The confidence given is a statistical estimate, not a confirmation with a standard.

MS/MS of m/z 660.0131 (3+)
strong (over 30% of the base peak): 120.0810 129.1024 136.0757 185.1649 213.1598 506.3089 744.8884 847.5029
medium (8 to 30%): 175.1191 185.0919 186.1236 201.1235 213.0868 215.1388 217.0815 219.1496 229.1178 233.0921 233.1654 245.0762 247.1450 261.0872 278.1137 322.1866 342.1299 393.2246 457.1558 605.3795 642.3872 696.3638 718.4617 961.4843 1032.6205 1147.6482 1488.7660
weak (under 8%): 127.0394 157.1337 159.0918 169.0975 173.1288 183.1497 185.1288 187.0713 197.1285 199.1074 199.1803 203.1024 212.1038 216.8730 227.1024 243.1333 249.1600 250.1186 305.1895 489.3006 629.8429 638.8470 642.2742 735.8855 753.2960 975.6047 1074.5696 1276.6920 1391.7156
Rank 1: VIYNPDEDGKELVLAFR, 99%
Calculated monoisotopic mass: 1977.0207 Da | Explained intensity: 72% | Bonds covered: 14 of 16 | Measured neutral mass: 1977.017 Da | Residues whose order the peaks leave open: V1-I2, Y3-N4
Fragment assignments: 175.12 y1, 322.19 y2, 393.22 y3, 506.31 y4, 605.38 y5, 718.46 y6, 847.50 y7, 975.60 y8, 1032.62 y9, 1147.65 y10, 1276.69 y11, 638.85 y11^2, 1391.72 y12, 696.36 y12^2, 1488.77 y13, 744.89 y13^2, 213.16 b2, 629.84 y11-18^2, 735.89 y13-18^2, 185.16 a2, 157.13 int. LA-28, 185.09 int. PD-28, 185.13 int. LA, 186.12 int. GK, 212.10 int. NP, 213.09 int. PD, 215.14 int. EL-28, 217.08 int. DE-28, 243.13 int. EL, 245.08 int. DE, 250.12 int. YN-28, 278.11 int. YN, 342.13 int. PDE, 457.16 int. PDED, 642.27 int. PDEDGK, 120.08 immonium F, 136.08 immonium Y

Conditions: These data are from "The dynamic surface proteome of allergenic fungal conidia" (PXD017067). Experimental condition: organism: Alternaria alternata; material: resting conidia. For digestion, trypsin was used. The mass spectrometer was Q Exactive.